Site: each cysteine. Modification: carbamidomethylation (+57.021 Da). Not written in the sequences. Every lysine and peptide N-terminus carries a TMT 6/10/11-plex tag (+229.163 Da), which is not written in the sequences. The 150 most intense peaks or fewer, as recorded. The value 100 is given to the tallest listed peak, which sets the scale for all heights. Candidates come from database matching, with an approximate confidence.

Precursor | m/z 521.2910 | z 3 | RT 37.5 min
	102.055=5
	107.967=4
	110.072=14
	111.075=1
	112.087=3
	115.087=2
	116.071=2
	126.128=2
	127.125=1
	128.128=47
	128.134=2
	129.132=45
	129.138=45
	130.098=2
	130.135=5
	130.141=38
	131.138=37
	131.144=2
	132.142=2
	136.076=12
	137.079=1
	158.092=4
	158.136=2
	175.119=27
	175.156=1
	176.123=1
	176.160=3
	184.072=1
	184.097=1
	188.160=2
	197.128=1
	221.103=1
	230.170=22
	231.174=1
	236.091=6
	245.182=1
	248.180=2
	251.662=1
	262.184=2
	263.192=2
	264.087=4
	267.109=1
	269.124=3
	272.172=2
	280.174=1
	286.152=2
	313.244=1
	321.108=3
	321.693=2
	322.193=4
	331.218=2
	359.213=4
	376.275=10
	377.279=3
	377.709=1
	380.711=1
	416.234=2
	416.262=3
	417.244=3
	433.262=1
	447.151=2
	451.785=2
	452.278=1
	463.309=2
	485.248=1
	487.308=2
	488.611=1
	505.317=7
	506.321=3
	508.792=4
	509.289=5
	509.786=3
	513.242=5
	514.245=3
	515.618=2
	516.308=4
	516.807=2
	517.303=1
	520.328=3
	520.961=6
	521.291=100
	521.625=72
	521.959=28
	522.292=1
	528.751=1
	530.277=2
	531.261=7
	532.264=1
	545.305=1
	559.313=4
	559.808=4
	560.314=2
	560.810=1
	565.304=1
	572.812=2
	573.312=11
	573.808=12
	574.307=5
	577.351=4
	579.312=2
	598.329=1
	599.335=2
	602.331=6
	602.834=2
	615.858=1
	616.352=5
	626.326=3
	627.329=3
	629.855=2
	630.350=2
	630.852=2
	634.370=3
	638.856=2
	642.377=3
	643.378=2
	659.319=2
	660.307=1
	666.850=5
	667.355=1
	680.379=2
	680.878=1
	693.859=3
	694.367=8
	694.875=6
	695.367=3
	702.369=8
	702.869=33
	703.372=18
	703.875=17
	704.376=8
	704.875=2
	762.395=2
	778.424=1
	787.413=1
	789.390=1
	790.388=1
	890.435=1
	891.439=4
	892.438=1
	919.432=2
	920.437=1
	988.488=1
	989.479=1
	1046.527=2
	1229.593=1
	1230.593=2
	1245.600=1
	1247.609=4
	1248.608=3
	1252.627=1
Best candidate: EGNEKEIER 95%
Modified residues: only the fixed ones
Elemental formula: C60[13C]8H114N16[15N]2O23
Mass error: -0.1 ppm
Bond coverage: 8 of 8
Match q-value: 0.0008
Observed mass: 1560.851 Da
Ion assignments:
* 102.055 = Imm-E
* 112.087 = Imm-R-NH3
* 126.128 = reporter ion
* 127.125 = reporter ion
* 128.128 = reporter ion
* 128.134 = reporter ion
* 129.132 = reporter ion
* 129.138 = reporter ion
* 130.135 = reporter ion
* 130.141 = reporter ion
* 131.138 = reporter ion
* 131.144 = reporter ion
* 132.142 = reporter ion isotope
* 158.092 = y1-NH3
* 175.119 = y1
* 176.123 = y1 isotope
* 230.170 = tag ion
* 231.174 = tag ion isotope
* 286.152 = y2-H2O
* 331.218 = a1
* 359.213 = b1
* 416.234 = b2
* 417.244 = y3
* 452.278 = y5++
* 508.792 = b5++
* 509.289 = b5++ isotope
* 509.786 = b5++ 2nd isotope
* 515.618 = parent-NH3+++
* 521.291 = parent+++
* 521.625 = parent+++ isotope
* 521.959 = parent+++ 2nd isotope
* 522.292 = parent+++ 3rd isotope
* 530.277 = b3
* 565.304 = y7-NH3++
* 573.312 = b6++
* 602.331 = y8++
* 602.834 = y8++ isotope
* 616.352 = int EKE
* 629.855 = b7++
* 659.319 = b4

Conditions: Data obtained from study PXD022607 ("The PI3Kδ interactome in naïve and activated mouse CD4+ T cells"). Organism of origin: Mus musculus. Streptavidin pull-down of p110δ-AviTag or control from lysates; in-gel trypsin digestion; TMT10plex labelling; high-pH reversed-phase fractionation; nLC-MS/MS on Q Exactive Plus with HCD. Recorded for this sample: material: CD4+ T cell blasts; extract: streptavidin affinity purification; mixed: p110δ-AviTag vs control pull-down, unstimulated vs TCR-stimulated. The peptides come from proteins digested with trypsin. Instrument = Q Exactive Plus; fragmentation = HCD.